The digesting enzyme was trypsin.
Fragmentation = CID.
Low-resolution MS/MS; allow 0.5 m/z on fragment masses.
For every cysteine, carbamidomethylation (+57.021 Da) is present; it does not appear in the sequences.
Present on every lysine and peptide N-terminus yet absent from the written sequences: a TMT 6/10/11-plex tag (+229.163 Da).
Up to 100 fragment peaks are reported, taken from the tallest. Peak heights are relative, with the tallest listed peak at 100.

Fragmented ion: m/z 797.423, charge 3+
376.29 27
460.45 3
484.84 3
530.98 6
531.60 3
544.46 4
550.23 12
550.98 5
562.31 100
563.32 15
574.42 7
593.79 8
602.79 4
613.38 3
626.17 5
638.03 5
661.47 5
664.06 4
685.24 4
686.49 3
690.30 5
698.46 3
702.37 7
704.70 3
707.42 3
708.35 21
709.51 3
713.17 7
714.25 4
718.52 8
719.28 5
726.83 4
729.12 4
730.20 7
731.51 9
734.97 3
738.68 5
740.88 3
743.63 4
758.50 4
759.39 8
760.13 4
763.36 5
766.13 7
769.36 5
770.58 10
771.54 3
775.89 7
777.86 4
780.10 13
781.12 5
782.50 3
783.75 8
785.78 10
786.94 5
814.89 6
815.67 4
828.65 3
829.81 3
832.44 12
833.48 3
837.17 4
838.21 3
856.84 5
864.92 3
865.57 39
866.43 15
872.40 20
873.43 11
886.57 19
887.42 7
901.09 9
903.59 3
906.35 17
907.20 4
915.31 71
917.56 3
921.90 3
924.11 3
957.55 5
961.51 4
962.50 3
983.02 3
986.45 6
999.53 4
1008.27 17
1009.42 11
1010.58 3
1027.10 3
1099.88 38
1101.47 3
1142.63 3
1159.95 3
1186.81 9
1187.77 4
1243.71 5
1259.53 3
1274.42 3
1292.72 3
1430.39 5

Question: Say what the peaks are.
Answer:
y1 376.29
y2 562.31
y3 661.47
y4 718.52
y5 832.44
y6 961.51
y8(2+) 602.79
b5 759.39
b6 872.40
b7 986.45
b8(2+) 550.23
b10 1243.71
b12(2+) 780.10
b14(2+) 865.57
b15(2+) 915.31
b16(2+) 1008.27
b9(2+) or y8-H2O(2+) 593.79
y2 M+1 563.32
y5 M+1 833.48

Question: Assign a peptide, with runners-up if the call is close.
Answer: VSDNNINISGWENGVWK
ID confidence: almost certain
Not ruled out: nothing close